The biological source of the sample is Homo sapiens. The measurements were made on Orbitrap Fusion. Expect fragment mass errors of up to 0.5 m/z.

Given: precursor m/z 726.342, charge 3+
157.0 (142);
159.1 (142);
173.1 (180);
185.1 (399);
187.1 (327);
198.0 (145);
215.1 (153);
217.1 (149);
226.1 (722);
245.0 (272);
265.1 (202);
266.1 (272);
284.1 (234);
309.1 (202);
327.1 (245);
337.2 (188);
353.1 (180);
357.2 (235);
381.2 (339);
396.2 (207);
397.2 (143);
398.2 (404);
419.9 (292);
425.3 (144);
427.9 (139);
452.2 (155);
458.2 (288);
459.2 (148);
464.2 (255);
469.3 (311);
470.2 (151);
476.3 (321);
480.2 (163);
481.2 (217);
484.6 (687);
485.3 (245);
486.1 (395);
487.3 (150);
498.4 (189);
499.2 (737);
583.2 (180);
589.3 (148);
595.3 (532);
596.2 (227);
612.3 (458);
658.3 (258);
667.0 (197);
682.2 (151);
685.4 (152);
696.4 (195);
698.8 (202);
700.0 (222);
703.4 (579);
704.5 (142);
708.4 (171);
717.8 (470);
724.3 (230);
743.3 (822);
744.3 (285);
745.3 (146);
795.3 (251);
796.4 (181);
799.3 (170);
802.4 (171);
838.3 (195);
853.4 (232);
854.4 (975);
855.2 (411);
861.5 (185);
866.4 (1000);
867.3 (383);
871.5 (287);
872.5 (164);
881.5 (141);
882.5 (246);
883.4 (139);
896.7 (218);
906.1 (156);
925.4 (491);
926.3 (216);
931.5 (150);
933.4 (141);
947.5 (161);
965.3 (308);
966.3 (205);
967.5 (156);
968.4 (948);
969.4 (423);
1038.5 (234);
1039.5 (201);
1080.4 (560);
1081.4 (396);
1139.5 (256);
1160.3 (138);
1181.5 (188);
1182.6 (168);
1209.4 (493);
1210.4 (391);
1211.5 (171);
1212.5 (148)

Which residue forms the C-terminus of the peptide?
The residue is lysine (K).

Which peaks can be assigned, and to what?
y(2) 284.1; y(3) 398.2; y(4) 499.2; y(5) 612.3; y(6) 743.3; y(7) 871.5; y(8) 968.4; b(4) 486.1; b(5) 583.2; b(7) 795.3; b(8) 866.4; b(9) 965.3; b(10) 1080.4; b(11) 1209.4; b(13)++ 717.8; y(2)-H2O 266.1; y(7)-H2O 853.4; b(16)-H2O++ 881.5; a(4) 458.2; b(4) isotope 487.3; y(6) isotope 744.3; b(8) isotope 867.3; y(7) isotope 872.5; b(9) isotope 966.3; y(8) isotope 969.4; b(10) isotope 1081.4; b(11) isotope 1210.4

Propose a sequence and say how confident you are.
#1 YGQHPPDAVDEPQMLTNEK[+8.0142], firm